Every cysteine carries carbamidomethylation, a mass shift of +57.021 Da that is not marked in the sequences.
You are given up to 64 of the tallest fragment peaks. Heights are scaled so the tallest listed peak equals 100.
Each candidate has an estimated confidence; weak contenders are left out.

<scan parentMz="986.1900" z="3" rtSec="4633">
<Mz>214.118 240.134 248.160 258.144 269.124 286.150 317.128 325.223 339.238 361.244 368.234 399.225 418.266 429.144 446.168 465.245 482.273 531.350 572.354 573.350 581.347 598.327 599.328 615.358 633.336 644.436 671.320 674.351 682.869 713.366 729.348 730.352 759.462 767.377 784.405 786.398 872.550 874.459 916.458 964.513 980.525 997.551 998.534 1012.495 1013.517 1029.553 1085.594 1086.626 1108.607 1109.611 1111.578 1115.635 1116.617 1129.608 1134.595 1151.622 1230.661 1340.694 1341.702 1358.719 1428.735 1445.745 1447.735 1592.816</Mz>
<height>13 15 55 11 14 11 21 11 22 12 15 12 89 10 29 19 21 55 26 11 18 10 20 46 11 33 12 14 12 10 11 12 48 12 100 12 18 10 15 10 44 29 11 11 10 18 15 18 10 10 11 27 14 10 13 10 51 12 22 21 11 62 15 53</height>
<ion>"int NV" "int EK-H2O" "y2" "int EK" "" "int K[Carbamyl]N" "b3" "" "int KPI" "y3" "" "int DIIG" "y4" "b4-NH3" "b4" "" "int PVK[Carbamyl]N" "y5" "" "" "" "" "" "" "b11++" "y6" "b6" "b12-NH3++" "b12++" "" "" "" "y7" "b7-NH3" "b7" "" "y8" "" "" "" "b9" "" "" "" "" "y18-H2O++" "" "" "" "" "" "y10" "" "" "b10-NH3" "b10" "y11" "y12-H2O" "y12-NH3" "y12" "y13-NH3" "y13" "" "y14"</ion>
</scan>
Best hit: ANMEKPIPVK[Carbamyl]NVFSQDENIDIIGITK (fairly high, 90%)
PTMs: carbamylation on K10
Precursor error: +3.6 ppm
Matched intensity: 69%
Bonds covered: 19 of 25
Taxon: Dreissena polymorpha
Stretches of unproven order: A1-M3, K5-P6, P8-V9, E17-N18, T25-K26

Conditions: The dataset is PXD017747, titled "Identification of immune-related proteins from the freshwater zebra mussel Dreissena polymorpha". organism=Dreissena polymorpha. Protease used: trypsin. Source instrument: Q Exactive HF.